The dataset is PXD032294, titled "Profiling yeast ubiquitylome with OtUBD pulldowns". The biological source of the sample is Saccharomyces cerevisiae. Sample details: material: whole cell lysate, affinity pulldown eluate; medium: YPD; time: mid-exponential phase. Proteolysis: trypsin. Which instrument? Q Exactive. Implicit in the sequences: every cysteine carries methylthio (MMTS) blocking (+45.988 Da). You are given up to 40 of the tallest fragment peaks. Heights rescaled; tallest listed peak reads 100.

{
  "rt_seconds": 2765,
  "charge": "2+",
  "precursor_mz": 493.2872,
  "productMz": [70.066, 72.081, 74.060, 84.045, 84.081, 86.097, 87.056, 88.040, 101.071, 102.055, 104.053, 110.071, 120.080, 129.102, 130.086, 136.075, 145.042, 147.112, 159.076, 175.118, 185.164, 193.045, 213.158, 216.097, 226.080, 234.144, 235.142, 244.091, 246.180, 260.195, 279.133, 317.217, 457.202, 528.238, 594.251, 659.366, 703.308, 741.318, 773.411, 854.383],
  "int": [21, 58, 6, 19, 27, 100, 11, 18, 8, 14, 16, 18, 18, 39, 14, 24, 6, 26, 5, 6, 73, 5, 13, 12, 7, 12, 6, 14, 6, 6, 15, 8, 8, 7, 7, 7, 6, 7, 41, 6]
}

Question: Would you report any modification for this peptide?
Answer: None.

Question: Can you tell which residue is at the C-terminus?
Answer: Lysine, written K.

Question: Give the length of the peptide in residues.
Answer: A total of 9 residues.

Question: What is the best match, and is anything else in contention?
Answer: VINENVAVK [99%]

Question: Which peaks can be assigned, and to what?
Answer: 72.081 = imm. V; 84.045 = imm. E-H2O; 84.081 = imm. K-NH3; 86.097 = imm. L/I; 87.056 = imm. N; 102.055 = imm. E; 129.102 = y1-H2O; 130.086 = y1-NH3; 147.112 = y1; 185.164 = a2; 213.158 = b2; 216.097 = int. NE-CO; 226.080 = int. NE-H2O; 244.091 = int. NE; 246.180 = y2; 317.217 = y3; 457.202 = int. NENV; 659.366 = y6; 773.411 = y7

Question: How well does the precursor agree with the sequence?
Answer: Expected m/z 493.2875; deviation -0.6 ppm.

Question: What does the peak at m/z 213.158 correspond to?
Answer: m/z 213.158 is identified as b2, representing the first 2 residues (VI), charge 1+.

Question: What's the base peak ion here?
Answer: The peak at m/z 86.097 is the ion imm. L/I, which here means the immonium ion of leucine or isoleucine.